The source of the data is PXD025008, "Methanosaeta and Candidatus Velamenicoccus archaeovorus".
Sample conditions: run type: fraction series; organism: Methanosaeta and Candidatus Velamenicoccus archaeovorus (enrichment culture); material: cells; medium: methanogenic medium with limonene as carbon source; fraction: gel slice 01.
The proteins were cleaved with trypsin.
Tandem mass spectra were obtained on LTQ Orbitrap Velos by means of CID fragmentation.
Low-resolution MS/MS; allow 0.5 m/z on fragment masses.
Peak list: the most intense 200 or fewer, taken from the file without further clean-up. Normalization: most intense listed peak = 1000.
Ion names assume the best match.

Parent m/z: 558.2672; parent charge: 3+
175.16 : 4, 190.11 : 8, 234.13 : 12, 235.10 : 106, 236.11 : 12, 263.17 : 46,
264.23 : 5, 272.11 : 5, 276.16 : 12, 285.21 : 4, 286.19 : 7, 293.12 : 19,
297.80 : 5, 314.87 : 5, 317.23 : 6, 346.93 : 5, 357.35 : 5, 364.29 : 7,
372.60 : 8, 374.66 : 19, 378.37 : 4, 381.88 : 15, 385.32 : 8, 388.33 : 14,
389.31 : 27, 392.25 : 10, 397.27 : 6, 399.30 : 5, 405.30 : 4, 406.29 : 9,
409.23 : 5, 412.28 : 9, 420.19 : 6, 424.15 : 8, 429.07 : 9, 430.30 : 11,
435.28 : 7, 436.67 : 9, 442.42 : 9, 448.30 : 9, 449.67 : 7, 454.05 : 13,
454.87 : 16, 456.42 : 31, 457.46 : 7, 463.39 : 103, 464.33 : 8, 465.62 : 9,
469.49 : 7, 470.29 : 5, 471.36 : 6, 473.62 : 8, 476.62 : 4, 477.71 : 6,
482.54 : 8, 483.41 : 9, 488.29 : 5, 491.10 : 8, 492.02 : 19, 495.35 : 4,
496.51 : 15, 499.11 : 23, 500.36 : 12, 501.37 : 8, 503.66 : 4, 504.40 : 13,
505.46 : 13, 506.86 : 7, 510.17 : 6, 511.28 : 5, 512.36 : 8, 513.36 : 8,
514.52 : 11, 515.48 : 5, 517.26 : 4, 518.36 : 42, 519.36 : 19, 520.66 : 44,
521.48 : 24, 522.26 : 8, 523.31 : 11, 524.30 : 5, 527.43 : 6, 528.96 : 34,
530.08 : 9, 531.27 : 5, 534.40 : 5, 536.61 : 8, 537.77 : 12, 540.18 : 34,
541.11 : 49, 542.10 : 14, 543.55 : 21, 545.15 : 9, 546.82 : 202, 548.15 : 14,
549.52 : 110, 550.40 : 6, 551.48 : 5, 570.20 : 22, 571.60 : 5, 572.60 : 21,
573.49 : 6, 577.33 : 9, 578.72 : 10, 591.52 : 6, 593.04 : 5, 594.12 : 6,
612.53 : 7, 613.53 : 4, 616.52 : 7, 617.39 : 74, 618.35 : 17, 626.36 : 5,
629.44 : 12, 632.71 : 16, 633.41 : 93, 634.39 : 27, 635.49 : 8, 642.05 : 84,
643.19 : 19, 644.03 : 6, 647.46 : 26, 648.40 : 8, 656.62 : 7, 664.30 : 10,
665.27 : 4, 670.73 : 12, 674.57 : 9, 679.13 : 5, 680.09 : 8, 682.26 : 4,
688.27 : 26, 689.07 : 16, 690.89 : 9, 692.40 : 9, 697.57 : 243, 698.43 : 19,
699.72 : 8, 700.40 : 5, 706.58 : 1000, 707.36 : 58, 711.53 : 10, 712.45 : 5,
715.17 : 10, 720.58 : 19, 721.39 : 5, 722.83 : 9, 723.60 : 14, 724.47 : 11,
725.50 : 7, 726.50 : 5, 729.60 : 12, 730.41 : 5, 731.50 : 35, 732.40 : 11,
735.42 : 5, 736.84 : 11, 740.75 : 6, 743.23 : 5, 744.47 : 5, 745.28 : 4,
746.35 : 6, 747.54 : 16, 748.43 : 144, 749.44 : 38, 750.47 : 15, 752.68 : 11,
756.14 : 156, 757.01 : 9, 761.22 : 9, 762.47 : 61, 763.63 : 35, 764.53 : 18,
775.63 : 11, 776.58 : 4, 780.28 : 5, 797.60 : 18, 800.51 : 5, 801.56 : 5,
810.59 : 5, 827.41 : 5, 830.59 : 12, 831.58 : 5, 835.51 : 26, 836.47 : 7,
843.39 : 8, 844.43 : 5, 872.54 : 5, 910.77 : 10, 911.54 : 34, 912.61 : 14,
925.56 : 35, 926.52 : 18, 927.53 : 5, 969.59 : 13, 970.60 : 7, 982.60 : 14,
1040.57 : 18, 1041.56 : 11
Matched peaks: 633.41 is y6, 762.47 is y7, 925.56 is y8, 463.39 is y8++, 528.96 is y9++, 518.36 is b5, 617.39 is b6, 748.43 is b7, 911.54 is b8, 456.42 is b8++, 519.36 is b5 iso1, 618.35 is b6 iso1, 634.39 is y6 iso1, 749.44 is b7 iso1, 763.63 is y7 iso1, 912.61 is b8 iso1, 926.52 is y8 iso1
ID: LPSGYVMYEANDVSK
P(correct): 99%
Elemental formula: C74H113N17O25S
Calculated mass: 1671.7814 Da
Error: -1.0 ppm
Intensity explained: 18%
Backbone bonds with an ion: 5 of 14
Neutral mass: 1671.780 Da